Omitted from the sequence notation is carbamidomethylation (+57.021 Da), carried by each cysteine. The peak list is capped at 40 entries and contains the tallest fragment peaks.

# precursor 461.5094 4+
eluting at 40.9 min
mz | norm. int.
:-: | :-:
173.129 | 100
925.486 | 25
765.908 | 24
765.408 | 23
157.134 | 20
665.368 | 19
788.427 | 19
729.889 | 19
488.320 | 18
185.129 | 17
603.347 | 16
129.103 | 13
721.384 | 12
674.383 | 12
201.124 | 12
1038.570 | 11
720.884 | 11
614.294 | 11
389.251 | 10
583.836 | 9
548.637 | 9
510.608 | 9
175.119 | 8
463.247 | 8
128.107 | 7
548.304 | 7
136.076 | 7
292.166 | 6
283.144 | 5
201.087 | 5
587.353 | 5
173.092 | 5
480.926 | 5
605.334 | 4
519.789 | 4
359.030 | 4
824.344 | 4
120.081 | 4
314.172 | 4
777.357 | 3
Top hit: SILAEYKIHNADVTLR, probability 99%
Calculated monoisotopic mass: 1841.9999 Da
Precursor error: +4.6 ppm
Bond coverage: 13 of 15
Protein match: Developmentally-regulated GTP-binding protein 1 (DRG1, Q9Y295)
Position in protein: 207-222
Species: Homo sapiens
Precursor neutral mass: 1842.008 Da
Residues the ladder does not order: S1-I2, T14-L15
Labelled peaks:
175.119,y1+ +R
389.251,y3+ +TL
488.320,y4+ +V
603.347,y5+ +D
674.383,y6+ +A
788.427,y7+ +N
925.486,y8+ +H
463.247,y8++
1038.570,y9+ +I
519.789,y9++
583.836,y10++ +K
665.368,y11++ +Y
729.889,y12++ +E
765.408,y13++ +A
510.608,y13+++
548.304,y14+++ +L
201.124,b2+ +SI
720.884,y12-H2O++
173.129,a2+
157.134,internal LA-CO
173.092,internal AE-CO
185.129,internal LA
201.087,internal AE
292.166,internal YK
314.172,internal LAE
136.076,Imm-Y
548.637,y14+++ isotope
721.384,y12-H2O++ isotope
765.908,y13++ isotope

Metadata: The material is from Homo sapiens. Proteolytic enzyme: trypsin. Fragmentation = HCD.